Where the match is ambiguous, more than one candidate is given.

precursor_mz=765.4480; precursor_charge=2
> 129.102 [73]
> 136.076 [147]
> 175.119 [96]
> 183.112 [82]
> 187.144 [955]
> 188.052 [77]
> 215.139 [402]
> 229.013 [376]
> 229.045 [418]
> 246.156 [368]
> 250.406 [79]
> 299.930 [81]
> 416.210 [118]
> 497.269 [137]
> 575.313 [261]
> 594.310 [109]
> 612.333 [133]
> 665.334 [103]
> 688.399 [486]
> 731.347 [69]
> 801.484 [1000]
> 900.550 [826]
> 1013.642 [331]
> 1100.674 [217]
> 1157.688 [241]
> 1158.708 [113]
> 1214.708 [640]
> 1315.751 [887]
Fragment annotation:
* 175.119 = y1 +R
* 246.156 = y2 +A
* 575.313 = y5 +TLD
* 688.399 = y6 +L
* 801.484 = y7 +L
* 900.550 = y8 +V
* 1013.642 = y9 +L
* 1100.674 = y10 +S
* 1157.688 = y11 +G
* 1214.708 = y12 +G
* 1315.751 = y13 +T
* 215.139 = b2 +TL
* 612.333 = b7-H2O
* 187.144 = a2
Peptide call: TLTGGSLVLLTLDAR (prob. 99%)
Modifications: none | Molecular formula: C67H120N18O22 | Calculated mass: 1528.8825 Da | Precursor mass error: -0.7 ppm | Protein: AP-3 complex subunit beta-2 (AP3B2, Q13367) | Location: 1038-1052 | Observed mass: 1528.881 Da | Order not shown by the fragments: T1-L2, T11-D13

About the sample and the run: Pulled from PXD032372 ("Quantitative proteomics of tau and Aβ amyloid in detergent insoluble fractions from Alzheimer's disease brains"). Derived from Homo sapiens. Conditions of this sample: material: frontal cortex; clinical group: Alzheimer's disease. Enzymatic digestion was performed using trypsin. The fragmentation method was HCD, and the measurements were made on Orbitrap Eclipse.